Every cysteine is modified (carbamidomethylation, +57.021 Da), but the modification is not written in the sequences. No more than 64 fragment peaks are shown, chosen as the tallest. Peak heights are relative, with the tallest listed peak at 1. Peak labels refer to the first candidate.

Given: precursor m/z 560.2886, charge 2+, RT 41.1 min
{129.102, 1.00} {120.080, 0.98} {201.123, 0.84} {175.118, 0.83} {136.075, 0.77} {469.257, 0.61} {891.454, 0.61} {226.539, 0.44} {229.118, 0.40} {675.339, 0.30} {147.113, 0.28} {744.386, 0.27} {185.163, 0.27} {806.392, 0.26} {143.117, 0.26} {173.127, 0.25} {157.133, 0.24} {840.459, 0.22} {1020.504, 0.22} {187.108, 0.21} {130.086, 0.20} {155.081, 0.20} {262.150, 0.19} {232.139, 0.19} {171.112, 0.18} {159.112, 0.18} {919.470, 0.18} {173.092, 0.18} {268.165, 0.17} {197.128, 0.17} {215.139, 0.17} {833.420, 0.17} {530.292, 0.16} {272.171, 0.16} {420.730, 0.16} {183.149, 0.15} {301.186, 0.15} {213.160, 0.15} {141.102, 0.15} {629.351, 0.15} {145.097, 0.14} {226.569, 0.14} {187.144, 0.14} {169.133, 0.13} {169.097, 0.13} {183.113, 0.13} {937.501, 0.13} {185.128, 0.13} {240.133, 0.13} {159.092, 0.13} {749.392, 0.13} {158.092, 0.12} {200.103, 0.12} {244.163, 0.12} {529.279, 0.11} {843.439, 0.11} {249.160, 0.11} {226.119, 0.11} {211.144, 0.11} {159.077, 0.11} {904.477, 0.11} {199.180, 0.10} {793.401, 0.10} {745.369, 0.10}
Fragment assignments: immonium F = 120.080, y1-H2O = 129.102, y1-NH3 = 130.086, y1 = 147.113, a2 = 201.123, b2 = 229.118, y2 = 244.163, y3 = 301.186, y5 = 530.292, y7 = 744.386, y8 = 891.454, y9 = 1020.504
Top candidate: VEFDVTQGPK, probability 0.99
Molecular formula: C50H78N12O17
Precursor mass error: +1.7 ppm
Matched intensity: 34%
Bonds covered: 7 of 9
Precursor neutral mass: 1118.563 Da
Residues whose order the peaks leave open: D4-V5, T6-Q7

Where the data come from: Experimental condition: material: tomb wall material. Peptides were generated by digestion with trypsin. Recorded on Orbitrap Exploris 480.